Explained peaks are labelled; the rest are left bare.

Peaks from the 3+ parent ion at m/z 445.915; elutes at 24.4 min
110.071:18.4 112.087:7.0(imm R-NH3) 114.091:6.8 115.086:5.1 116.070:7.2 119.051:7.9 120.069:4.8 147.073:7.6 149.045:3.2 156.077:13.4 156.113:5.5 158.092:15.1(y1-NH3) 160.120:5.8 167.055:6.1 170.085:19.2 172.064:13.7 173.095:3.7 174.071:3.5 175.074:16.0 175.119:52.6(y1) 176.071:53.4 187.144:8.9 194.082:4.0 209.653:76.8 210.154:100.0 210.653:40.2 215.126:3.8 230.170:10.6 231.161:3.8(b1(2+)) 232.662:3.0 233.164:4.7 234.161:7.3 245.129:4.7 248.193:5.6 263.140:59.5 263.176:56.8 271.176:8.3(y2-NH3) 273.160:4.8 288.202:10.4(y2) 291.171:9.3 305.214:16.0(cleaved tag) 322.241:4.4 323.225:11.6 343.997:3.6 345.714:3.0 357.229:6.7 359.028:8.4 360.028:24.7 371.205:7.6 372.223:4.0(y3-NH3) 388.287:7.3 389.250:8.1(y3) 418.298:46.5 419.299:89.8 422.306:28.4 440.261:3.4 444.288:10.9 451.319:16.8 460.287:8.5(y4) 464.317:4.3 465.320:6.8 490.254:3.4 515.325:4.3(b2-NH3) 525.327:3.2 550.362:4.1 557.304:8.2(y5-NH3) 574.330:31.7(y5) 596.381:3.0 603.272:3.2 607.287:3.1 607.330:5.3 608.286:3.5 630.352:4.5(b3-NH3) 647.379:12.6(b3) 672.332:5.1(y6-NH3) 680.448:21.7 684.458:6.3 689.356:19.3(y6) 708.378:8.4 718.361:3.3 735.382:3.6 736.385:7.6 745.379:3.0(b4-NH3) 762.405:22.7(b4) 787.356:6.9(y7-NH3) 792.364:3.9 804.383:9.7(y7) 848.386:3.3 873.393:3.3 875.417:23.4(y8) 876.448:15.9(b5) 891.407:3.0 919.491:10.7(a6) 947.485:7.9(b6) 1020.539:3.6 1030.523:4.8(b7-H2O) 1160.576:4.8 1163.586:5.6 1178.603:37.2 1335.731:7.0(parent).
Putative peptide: [TMTpro]-RADDNATIR (0.99)
PTMs: a TMTpro tag on the N-terminus
Bond coverage: 8 of 8
Protein match: Eukaryotic translation initiation factor 3 subunit G (Eif3g, Q9Z1D1)
Protein positions: 234-242
Taxon: Mus musculus

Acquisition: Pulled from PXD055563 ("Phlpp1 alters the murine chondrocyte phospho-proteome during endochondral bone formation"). The analysed material came from Mus musculus. Sample conditions: material: chondrocytes; extract: total protein (unenriched); fraction: 02. Enzyme used for proteolysis: trypsin. Acquisition was done on Orbitrap Fusion Lumos.